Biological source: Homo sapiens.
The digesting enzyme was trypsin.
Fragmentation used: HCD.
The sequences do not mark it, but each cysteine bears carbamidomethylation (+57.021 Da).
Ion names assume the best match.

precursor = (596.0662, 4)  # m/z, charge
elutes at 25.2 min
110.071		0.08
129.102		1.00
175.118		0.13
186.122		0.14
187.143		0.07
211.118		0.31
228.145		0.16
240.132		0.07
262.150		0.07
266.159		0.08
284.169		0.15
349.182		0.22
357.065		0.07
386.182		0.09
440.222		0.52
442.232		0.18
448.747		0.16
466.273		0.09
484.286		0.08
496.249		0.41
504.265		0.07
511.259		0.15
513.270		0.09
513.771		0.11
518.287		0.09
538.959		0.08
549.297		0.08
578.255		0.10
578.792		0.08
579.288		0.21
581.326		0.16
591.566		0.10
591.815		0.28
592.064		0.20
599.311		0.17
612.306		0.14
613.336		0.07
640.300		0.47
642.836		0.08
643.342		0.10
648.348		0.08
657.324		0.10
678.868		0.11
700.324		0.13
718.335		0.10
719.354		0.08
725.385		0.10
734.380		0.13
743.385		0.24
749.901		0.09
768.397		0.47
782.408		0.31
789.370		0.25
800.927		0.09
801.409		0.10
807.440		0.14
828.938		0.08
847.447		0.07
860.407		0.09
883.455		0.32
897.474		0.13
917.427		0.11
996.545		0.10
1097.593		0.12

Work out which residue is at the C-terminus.
Arginine, i.e. R.

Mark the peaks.
m/z 175.12: y1
m/z 186.12: internal-GK
m/z 211.12: b2-NH3
m/z 228.15: b2
m/z 262.15: y2
m/z 349.18: y3
m/z 440.22: b4
m/z 442.23: y8^2+
m/z 448.75: b8^2+
m/z 496.25: y4
m/z 504.27: b9-H2O^2+
m/z 511.26: b5
m/z 513.27: b9^2+
m/z 513.77: b9^2+ 13C
m/z 549.30: y10^2+
m/z 578.79: b10^2+
m/z 579.29: y5-H2O
m/z 581.33: y15^3+
m/z 591.57: precursor-H2O^4+
m/z 591.82: precursor-NH3^4+
m/z 592.06: precursor-NH3^4+ 13C
m/z 612.31: a6
m/z 613.34: y11^2+
m/z 640.30: b6
m/z 642.84: b11^2+
m/z 643.34: b11^2+ 13C
m/z 678.87: y12^2+
m/z 725.39: y6
m/z 734.38: y13-H2O^2+
m/z 743.39: y13^2+
m/z 749.90: b13^2+
m/z 768.40: b7
m/z 782.41: y7
m/z 807.44: y14^2+
m/z 828.94: b15^2+
m/z 883.46: y8
m/z 996.55: y9
m/z 1097.59: y10

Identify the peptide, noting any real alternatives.
ARPDAEKKEMKTITGKTFSSR
Posterior probability: 99%
Not ruled out: none close

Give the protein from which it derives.
Actin-related protein 2/3 complex subunit 2 (ARPC2, O15144), residues 280 to 300.

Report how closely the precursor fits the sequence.
That is an error of -7.4 ppm, since the calculated m/z is 596.0706.

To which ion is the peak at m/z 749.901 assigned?
m/z 749.901 is b13^2+: the first 13 residues (ARPDAEKKEMKTI), charge 2+.

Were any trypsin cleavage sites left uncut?
The sequence shows 4: after K7, K8, K11 and K16.